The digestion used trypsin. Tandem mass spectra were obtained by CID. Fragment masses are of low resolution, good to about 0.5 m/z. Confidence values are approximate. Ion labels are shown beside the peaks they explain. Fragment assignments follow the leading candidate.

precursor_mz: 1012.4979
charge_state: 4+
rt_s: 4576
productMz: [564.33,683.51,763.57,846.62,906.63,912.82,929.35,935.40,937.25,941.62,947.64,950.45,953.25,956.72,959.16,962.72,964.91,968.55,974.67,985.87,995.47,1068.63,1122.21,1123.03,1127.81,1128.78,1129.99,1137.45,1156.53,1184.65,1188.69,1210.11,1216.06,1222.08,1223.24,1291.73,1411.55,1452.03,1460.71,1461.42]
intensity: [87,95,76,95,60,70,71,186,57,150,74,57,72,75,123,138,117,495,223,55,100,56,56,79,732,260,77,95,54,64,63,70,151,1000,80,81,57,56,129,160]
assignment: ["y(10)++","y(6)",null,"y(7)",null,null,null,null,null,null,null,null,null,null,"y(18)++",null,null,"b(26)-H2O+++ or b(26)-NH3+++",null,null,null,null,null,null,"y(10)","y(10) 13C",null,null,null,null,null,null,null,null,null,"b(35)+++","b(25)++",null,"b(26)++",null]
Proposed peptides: {"YAEVDKDQLDIHITQMETDESGTNSVPALYANIPIR": 0.60}
Precursor neutral mass: 4045.962 Da